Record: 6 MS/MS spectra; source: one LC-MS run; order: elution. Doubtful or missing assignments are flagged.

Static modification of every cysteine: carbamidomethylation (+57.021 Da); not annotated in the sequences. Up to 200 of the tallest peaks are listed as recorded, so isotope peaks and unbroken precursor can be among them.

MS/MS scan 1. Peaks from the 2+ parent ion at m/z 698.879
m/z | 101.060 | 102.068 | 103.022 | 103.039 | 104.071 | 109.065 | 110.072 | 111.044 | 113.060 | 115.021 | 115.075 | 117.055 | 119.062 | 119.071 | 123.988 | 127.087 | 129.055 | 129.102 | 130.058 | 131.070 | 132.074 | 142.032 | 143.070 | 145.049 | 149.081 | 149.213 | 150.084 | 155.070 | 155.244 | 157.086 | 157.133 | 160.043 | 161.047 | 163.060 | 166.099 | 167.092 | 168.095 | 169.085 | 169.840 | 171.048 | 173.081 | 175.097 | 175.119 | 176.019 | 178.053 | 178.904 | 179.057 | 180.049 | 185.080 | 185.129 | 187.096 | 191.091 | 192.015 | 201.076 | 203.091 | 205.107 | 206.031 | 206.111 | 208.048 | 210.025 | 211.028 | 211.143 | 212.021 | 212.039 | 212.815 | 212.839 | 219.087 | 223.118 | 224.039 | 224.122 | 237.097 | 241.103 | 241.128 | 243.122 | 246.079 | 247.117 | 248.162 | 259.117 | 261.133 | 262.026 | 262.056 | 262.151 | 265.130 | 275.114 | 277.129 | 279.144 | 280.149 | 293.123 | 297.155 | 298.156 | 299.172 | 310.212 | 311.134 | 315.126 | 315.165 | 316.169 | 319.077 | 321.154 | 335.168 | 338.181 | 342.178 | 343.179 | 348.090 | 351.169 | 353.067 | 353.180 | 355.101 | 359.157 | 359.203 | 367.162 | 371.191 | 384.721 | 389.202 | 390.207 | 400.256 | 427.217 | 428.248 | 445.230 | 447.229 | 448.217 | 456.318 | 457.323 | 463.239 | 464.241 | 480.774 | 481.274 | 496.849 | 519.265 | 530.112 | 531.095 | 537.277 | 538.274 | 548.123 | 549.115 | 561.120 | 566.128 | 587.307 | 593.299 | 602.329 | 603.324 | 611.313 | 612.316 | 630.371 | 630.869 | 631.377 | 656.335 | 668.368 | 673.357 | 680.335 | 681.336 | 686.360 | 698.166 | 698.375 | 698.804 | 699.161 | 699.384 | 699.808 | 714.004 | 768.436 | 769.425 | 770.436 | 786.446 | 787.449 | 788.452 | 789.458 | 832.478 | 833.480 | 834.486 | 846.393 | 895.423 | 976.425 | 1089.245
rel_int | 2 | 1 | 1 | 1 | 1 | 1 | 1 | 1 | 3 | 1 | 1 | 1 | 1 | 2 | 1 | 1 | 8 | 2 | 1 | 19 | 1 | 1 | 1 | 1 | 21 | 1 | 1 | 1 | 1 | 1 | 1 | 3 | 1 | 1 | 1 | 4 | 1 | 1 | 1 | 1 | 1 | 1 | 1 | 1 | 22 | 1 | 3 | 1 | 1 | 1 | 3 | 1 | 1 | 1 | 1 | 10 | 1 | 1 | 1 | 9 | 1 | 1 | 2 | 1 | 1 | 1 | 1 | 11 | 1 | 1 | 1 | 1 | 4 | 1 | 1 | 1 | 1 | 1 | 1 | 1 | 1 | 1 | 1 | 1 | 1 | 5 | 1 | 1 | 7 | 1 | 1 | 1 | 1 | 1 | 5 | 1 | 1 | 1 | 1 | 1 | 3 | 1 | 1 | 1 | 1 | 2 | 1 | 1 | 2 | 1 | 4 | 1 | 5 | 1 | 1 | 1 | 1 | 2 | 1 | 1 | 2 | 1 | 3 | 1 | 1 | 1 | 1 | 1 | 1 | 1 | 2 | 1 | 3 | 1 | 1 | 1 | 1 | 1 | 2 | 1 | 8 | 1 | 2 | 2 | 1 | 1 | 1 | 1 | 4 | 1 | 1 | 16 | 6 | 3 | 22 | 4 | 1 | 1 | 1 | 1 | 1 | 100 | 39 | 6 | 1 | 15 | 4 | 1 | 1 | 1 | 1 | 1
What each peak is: -
Candidate sequences: unknown

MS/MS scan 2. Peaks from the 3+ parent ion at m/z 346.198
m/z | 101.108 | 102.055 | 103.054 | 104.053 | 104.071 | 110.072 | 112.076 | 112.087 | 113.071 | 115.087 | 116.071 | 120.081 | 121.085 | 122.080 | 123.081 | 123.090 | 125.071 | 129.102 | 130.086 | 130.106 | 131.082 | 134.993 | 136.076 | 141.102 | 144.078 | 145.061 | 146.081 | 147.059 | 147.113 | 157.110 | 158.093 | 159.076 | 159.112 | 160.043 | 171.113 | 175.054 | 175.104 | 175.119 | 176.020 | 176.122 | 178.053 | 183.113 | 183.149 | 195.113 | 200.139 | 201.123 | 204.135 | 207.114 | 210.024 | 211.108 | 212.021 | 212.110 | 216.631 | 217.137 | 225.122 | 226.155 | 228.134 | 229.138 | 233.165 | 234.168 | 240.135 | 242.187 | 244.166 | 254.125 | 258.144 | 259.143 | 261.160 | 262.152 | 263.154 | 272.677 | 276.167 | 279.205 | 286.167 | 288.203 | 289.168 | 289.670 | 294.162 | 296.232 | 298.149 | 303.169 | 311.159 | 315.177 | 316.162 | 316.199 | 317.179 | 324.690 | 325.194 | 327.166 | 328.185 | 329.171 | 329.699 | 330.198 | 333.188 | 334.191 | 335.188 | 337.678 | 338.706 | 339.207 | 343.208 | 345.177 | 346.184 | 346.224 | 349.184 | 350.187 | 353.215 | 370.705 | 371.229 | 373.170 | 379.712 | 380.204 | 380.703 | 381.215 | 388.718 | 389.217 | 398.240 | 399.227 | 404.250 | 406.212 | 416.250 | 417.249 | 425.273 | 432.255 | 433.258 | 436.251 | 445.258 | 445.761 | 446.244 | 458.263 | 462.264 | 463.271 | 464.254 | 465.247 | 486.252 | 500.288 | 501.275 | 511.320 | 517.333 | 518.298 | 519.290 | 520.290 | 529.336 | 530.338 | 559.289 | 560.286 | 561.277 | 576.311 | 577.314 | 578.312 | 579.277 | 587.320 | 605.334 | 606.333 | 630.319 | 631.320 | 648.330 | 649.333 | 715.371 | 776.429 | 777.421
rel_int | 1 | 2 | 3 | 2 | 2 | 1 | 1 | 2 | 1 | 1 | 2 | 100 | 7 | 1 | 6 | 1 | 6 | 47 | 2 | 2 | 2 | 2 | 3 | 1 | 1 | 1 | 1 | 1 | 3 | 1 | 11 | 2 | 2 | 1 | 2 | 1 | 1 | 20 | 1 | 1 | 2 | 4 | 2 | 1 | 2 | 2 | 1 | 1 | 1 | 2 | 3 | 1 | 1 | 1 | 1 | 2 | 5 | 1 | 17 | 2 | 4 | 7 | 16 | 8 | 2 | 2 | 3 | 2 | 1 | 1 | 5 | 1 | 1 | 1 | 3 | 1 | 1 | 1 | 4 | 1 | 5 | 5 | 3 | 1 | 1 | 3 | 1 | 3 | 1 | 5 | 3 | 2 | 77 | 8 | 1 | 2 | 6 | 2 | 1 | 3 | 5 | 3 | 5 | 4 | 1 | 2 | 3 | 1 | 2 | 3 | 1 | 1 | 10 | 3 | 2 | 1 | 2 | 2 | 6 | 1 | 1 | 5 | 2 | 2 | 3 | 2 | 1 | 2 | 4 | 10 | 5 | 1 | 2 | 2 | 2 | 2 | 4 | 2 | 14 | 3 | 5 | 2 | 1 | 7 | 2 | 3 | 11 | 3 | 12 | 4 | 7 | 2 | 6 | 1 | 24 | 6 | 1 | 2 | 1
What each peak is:
  175.119 y1
  262.152 y2
  432.255 y4
  216.631 y4++
  519.290 y5
  648.330 y6
  242.187 b2
  518.298 b4
  605.334 b5
  303.169 b5++
  157.110 y1-H2O
  158.093 y1-NH3
  630.319 y6-H2O
  316.162 y6-NH3++
  500.288 b4-H2O
  501.275 b4-NH3
  587.320 b5-H2O
  294.162 b5-H2O++
  379.712 b7-NH3++
  101.108 a1
  240.135 internal SLG-H2O
  258.144 internal SLG
  345.177 internal SLGS
  102.055 immonium E
  112.087 immonium R-NH3
  120.081 immonium F
  121.085 immonium F 13C
  176.122 y1 13C
  433.258 y4 13C
  520.290 y5 13C
  606.333 b5 13C
  631.320 y6-H2O 13C
  649.333 y6 13C
Candidate sequences: {"KLFESLGSR": 0.50, "KLFSELGSR": 0.05}
These differ by one swap of neighbours.

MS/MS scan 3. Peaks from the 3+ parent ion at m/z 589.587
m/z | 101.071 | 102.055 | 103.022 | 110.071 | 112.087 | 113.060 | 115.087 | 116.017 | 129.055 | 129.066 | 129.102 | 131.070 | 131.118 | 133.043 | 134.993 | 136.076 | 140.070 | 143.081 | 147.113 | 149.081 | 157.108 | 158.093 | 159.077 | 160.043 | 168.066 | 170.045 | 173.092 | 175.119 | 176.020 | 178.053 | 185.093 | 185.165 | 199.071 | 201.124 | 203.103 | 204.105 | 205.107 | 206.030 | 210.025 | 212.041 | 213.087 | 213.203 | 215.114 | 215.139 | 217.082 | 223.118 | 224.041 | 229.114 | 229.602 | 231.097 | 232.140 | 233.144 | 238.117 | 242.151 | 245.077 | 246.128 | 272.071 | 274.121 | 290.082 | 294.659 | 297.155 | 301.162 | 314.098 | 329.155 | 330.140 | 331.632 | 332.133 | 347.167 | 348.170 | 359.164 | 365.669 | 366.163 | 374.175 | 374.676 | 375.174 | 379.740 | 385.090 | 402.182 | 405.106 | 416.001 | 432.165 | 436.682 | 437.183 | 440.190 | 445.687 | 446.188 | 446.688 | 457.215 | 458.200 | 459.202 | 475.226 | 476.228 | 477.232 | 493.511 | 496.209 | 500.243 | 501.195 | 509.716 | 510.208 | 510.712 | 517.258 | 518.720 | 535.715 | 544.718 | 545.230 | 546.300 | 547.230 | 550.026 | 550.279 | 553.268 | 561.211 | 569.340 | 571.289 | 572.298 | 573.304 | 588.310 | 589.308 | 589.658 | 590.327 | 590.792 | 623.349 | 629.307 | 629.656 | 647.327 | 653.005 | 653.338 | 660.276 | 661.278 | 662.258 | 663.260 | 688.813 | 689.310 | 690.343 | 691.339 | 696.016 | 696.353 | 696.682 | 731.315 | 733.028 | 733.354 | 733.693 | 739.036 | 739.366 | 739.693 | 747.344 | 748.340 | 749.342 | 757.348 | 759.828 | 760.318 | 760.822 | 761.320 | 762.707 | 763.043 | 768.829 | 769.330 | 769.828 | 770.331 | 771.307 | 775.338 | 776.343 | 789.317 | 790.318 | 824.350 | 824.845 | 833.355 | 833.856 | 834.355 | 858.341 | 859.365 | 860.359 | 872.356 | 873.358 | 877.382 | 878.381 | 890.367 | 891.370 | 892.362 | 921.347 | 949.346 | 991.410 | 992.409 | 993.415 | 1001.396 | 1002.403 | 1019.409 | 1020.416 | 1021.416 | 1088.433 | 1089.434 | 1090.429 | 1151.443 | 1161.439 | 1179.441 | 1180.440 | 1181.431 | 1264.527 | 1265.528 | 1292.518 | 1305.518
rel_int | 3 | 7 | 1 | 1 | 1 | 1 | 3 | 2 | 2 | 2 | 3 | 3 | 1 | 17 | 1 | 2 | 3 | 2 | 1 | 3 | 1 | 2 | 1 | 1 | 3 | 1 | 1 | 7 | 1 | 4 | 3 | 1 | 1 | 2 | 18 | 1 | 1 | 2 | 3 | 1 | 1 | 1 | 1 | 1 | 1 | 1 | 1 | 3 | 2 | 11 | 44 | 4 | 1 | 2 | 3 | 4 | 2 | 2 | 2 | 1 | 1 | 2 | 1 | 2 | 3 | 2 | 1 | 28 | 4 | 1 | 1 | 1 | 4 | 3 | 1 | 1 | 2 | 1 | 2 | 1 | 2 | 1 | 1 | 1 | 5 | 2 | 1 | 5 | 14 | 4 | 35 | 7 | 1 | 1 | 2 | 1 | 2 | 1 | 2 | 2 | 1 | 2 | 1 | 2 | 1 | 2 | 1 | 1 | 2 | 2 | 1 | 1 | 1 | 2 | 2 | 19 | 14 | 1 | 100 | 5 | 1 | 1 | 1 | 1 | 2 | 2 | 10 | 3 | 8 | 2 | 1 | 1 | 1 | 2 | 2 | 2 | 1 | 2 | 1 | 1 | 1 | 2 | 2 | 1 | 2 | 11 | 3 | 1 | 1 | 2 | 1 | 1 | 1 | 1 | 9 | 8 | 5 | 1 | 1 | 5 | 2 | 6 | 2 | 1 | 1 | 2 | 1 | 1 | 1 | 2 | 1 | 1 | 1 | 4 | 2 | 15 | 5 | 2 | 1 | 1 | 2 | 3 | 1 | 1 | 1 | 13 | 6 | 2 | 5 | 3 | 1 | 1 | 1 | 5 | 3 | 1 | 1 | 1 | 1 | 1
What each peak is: -
Candidate sequences: unknown

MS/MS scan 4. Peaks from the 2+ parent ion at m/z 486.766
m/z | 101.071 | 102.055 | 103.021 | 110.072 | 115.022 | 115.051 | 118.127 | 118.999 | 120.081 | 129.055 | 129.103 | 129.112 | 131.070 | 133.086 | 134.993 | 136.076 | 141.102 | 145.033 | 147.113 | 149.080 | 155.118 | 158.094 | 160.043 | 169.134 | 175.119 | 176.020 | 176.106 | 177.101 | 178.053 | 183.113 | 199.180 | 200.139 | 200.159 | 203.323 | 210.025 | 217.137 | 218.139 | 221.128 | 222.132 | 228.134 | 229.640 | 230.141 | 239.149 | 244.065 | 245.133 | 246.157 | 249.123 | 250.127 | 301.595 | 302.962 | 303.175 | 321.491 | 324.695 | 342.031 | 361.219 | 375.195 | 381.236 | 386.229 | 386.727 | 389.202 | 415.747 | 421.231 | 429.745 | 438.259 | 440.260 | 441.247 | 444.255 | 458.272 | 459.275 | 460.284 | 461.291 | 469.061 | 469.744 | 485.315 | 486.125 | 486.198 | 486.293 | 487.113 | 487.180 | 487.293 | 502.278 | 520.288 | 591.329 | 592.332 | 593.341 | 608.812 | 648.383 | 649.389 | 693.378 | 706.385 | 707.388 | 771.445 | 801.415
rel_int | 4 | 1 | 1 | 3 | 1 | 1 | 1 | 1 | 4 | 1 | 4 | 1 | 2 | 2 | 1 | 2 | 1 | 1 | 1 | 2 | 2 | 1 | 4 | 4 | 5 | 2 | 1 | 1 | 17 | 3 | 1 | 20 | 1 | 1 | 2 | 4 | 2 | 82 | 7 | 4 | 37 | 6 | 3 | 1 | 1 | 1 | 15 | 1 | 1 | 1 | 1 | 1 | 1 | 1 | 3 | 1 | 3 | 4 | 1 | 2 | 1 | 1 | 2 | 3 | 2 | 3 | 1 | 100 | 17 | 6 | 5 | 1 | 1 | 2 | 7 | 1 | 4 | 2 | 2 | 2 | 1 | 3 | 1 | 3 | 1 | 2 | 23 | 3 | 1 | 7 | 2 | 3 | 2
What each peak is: -
Candidate sequences: not identified

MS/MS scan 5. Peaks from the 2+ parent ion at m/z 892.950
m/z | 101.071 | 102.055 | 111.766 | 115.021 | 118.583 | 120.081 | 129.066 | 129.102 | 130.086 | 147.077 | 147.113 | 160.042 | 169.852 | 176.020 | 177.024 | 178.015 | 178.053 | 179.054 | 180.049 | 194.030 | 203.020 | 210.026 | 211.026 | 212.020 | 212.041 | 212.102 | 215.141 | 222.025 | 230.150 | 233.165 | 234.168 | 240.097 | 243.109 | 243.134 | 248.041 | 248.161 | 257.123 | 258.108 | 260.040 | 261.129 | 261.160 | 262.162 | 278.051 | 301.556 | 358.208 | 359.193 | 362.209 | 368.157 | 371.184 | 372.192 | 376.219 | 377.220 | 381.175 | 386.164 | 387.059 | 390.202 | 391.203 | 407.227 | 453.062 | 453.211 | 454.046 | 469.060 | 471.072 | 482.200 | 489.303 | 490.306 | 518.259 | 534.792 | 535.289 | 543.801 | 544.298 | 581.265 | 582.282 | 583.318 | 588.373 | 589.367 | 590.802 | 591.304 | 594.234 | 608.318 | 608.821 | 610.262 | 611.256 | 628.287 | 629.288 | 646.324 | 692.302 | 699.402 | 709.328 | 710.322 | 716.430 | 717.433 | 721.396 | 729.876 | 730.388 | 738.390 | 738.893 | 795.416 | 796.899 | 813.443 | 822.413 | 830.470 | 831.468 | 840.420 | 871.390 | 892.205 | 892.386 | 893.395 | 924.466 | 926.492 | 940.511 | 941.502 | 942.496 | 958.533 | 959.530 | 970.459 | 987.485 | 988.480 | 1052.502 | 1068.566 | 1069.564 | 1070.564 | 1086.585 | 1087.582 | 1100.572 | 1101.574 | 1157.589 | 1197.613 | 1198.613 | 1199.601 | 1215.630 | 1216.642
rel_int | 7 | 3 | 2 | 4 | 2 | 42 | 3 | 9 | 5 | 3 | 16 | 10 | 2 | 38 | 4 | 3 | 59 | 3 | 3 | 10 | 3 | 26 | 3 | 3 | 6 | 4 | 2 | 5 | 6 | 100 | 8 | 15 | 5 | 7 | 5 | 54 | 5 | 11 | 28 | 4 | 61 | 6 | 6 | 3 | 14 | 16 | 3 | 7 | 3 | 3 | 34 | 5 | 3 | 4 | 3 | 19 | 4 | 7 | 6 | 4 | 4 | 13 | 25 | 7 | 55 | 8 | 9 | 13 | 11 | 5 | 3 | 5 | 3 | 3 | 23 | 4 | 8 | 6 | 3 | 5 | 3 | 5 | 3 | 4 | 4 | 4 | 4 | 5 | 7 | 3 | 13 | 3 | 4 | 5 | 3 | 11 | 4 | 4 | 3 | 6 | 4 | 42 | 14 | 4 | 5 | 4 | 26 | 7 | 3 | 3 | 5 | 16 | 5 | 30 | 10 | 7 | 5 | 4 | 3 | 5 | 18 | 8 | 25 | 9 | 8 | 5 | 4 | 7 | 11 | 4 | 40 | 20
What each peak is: -
Candidate sequences: none found

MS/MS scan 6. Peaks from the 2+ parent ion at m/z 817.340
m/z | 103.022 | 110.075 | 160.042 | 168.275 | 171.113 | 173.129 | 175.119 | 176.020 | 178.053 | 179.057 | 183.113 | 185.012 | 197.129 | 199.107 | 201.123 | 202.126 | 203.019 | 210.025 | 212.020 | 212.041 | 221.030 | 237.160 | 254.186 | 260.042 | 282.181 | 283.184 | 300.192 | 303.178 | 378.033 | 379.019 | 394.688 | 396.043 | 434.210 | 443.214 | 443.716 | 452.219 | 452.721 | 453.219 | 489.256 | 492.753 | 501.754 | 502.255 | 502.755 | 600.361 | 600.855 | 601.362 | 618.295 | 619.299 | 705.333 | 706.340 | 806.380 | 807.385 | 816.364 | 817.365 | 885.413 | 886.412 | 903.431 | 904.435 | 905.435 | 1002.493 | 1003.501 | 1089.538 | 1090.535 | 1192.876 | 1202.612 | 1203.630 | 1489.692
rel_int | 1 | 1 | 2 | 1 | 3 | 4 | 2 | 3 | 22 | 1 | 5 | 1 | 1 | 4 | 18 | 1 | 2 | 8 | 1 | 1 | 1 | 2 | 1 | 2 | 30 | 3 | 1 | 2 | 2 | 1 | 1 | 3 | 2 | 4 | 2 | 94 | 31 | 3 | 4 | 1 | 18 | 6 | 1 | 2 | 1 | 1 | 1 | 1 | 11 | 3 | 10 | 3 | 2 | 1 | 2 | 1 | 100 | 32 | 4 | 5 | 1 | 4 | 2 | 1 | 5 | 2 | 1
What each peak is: -
Candidate sequences: not identified

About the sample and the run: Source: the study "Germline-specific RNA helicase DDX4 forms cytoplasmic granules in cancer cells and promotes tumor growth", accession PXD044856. This sample is of Homo sapiens origin. The study examines the germline-specific RNA helicase DDX4, which forms cytoplasmic ribonucleoprotein granules in tumors, and identifies its interacting proteins. DDX4 was immunoprecipitated in duplicate and compared with a control IgG immunoprecipitation, followed by LC-MS/MS. Immunoprecipitation with anti-DDX4 or control IgG; peptides separated on a 15 cm C18 nano-column with a 40 min gradient on Easy-nLC1200 coupled to Q Exactive HF, data-dependent top-10 HCD. Recorded for this sample: treatment: control IgG immunoprecipitation; extract: immunoprecipitate. The protein sample was treated with trypsin for digestion. How were the ions fragmented? By HCD.